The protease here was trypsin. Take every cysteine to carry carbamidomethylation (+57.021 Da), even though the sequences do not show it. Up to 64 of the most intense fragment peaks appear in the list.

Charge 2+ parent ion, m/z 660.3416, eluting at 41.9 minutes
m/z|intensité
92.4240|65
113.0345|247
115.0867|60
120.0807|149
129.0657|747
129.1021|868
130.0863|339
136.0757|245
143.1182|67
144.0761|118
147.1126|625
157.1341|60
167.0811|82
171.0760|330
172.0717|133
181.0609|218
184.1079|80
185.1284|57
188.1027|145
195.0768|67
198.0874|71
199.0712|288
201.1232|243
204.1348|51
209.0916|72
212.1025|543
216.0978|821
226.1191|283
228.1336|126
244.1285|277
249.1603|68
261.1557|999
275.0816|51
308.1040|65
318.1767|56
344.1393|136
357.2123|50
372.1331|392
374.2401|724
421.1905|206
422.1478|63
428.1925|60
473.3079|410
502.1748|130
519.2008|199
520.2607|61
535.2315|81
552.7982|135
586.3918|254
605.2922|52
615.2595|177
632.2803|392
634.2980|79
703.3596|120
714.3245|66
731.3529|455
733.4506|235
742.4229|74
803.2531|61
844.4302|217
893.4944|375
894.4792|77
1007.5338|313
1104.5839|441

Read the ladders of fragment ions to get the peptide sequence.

The precursor's neutral mass is 1318.669 Da, given m/z 660.3416 and charge 2+.

Beginning at water plus a proton (19.018), read the y ions from the C-terminus:
y1 147.1126: +128.0948 = K
y2 261.1557: +114.0431 = N
y3 374.2401: +113.0844 = L/I
y4 473.3079: +99.0678 = V
y5 586.3918: +113.0839 = L/I
y7 893.4944: +307.1026 = a gap (could be C(+57.02) + F, in either order)
y8 1007.5338: +114.0394 = N
y9 1104.5839: +97.0501 = P
From the last y ion to the intact peptide (MH+): 215.09 = a gap (could be N + T, or Q + S, in either order)

Combined: <gap 215.09>PN<gap 307.1026>LVLNK. These steps give only the mass of each gap. L stands for leucine or isoleucine, which have the same mass.

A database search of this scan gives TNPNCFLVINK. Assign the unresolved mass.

- TN: calculated 215.091, observed 215.09
- C[Carbamidomethyl]F: calculated 307.099, observed 307.1026
Peptide mass: 1318.670 Da (calculated).

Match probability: 99%
Annotation:
- 147.1126: y1
- 261.1557: y2
- 374.2401: y3
- 473.3079: y4
- 586.3918: y5
- 893.4944: y7
- 1007.5338: y8
- 1104.5839: y9
- 552.7982: y9²⁺
- 216.0978: b2
- 129.1021: y1-H2O
- 130.0863: y1-NH3
- 244.1285: y2-NH3
- 357.2123: y3-NH3
- 198.0874: b2-H2O
- 199.0712: b2-NH3
- 188.1027: a2
- 184.1079: internal NP-CO
- 212.1025: internal NP
- 228.1336: internal IN
- 275.0816: internal NC
- 308.1040: internal CF
- 372.1331: internal PNC
- 421.1905: internal CFL
- 422.1478: internal NCF
- 519.2008: internal PNCF
- 520.2607: internal CFLV
- 535.2315: internal NCFL
- 731.3529: internal PNCFLV
- 120.0807: imm F